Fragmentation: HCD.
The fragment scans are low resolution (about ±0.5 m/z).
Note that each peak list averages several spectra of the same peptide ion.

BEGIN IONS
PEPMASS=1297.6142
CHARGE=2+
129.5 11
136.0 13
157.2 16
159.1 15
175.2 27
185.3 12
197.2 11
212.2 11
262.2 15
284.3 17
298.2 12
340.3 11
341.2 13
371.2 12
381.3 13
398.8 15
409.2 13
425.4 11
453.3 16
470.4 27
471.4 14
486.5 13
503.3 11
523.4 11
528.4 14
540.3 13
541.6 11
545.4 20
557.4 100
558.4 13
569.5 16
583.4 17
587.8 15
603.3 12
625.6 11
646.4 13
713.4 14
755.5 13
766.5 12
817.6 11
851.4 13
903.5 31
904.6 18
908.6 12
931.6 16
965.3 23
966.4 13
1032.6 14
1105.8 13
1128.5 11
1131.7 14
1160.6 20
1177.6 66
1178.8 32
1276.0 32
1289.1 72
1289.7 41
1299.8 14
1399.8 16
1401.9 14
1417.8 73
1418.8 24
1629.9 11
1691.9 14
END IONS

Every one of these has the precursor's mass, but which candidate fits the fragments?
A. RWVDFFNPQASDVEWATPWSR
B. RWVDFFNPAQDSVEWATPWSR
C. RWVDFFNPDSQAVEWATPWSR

Answer: C
Series b and y, matched ions: 13 for A, 13 for B and 15 for C.

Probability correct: 99%
Peaks accounted for: {"157.2": "y1-H2O", "159.1": "immonium W", "175.2": "y1", "262.2": "y2", "425.4": "b3-NH3", "528.4": "y4-NH3", "540.3": "b4-NH3", "545.4": "y4", "557.4": "b4", "558.4": "b4 isotope", "646.4": "y5", "851.4": "b6", "903.5": "y7", "904.6": "y7 isotope", "1032.6": "y8", "1131.7": "y9", "1160.6": "b9-NH3", "1177.6": "b9", "1178.8": "b9 isotope", "1289.1": "precursor-H2O++", "1399.8": "y12-H2O", "1417.8": "y12", "1418.8": "y12 isotope", "1629.9": "y14", "1691.9": "b14"}